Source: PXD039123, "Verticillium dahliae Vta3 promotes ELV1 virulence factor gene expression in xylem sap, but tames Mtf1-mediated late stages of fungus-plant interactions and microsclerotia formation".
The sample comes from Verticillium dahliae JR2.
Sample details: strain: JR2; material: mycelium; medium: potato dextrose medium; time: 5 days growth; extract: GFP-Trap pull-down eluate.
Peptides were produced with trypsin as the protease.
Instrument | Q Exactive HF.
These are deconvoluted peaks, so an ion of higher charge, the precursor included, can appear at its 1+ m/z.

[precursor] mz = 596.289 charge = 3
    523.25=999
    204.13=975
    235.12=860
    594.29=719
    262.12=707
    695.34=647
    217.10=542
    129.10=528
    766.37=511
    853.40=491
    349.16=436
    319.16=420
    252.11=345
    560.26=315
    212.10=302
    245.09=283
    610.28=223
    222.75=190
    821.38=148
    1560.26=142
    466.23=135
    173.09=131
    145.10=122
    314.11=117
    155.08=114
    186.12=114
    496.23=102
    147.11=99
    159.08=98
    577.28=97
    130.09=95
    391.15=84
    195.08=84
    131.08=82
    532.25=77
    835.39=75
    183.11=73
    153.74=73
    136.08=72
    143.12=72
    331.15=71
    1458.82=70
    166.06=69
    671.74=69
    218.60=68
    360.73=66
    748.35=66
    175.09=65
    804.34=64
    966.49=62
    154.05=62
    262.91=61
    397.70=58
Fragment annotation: 147.11 (y1) | 204.13 (y2) | 319.16 (y3) | 466.23 (y4) | 523.25 (y5) | 594.29 (y6) | 695.34 (y7) | 766.37 (y8) | 853.40 (y9) | 966.49 (y10) | 262.12 (b2) | 496.23 (b4) | 610.28 (b5) | 821.38 (b7) | 129.10 (y1-H2O) | 130.09 (y1-NH3) | 186.12 (y2-H2O) | 835.39 (y9-H2O) | 532.25 (y11-NH3 2+) | 245.09 (b2-NH3) | 804.34 (b7-NH3) | 131.08 (int(SA-CO)) | 145.10 (int(AT-CO)) | 155.08 (int(AT-H2O)) | 159.08 (int(SA)) | 173.09 (int(AT)) | 212.10 (int(NP)) | 235.12 (int(PH)) | 252.11 (int(HN)) | 349.16 (int(NPH)) | 560.26 (int(PHNPN))
Candidates:
* FNPHNPNLSATAGFDGK: 0.99
Modified residues: none | Molecular formula: C79H115N23O25 | Monoisotopic mass: 1785.8434 Da | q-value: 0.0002